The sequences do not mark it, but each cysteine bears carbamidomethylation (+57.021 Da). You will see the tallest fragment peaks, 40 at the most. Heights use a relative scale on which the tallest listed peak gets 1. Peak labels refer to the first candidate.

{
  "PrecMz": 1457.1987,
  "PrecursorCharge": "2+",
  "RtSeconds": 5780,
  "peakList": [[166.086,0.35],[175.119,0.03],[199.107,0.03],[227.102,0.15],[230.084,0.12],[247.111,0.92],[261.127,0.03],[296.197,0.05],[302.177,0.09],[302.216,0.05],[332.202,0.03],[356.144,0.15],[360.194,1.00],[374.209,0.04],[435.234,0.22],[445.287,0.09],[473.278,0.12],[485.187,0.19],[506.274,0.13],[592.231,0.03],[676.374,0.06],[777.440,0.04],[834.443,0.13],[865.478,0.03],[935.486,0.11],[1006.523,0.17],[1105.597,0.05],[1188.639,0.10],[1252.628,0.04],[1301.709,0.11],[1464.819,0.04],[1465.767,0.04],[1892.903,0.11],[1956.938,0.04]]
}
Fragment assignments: {"y1 +R": 175.12, "y3 +PY": 435.23, "y4 +A": 506.27, "y6 +GI": 676.37, "y8 +GT": 834.44, "y9 +T": 935.49, "y10 +A": 1006.52, "y11 +V": 1105.60, "y12 +M[Oxidation]": 1252.63, "y18": 1956.94, "b2 +VM[Oxidation]": 247.11, "b3 +L": 360.19, "b4 +L": 473.28, "y12-CH4SO": 1188.64, "b3-CH4SO": 296.20, "a3": 332.20, "a4": 445.29, "int PE-CO": 199.11, "int PE": 227.10, "int M[Oxidation]L": 261.13, "int PEE": 356.14, "int M[Oxidation]LL": 374.21, "int PEEE": 485.19}
Best candidate: VM[Oxidation]LLPEEEPDTDYIM[Oxidation]VATGTGIAPYR, probability 0.99
Precursor mass error: +0.2 ppm
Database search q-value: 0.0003
From protein: ferredoxin--NADP(+) reductase (PHATRDRAFT_23717, B7GCT8)
Residues: 179-204
Taxon: Phaeodactylum tricornutum
Neutral mass: 2912.383 Da
Order taken from the database: V1-M2, P5-E8, P9-I14, G19-T20, G21-I22, P24-Y25

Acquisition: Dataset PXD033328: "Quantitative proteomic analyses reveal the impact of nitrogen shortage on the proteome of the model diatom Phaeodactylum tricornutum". Sample origin: Phaeodactylum tricornutum. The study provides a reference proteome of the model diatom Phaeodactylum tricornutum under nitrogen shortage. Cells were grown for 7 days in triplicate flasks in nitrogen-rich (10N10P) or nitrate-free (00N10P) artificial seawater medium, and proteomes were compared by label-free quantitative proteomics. Experimental condition: strain: Pt1 CCMP2561; material: cells; time: 7 days. Digestion protease: trypsin. MS2 spectra: HCD, acquired on Q Exactive HF.